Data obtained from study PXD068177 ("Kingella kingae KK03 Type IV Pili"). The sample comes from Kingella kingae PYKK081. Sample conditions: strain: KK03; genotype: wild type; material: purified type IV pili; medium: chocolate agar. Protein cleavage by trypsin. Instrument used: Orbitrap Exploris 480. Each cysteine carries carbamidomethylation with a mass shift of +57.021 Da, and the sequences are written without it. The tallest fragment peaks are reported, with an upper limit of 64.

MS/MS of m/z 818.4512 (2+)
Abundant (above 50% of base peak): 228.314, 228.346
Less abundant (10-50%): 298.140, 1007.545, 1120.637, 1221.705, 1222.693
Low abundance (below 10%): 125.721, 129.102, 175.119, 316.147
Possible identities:
#1 DTVVTLQSYVELLR [90%]
Molecular formula: C73H122N18O24
Theoretical neutral mass: 1634.8879 Da
Precursor mass error: -0.1 ppm
Precursor neutral mass: 1634.888 Da
Assignments:
  175.119 y1
  298.140 b3-18
  316.147 b3
  1007.545 y8
  1120.637 y9
  1221.705 y10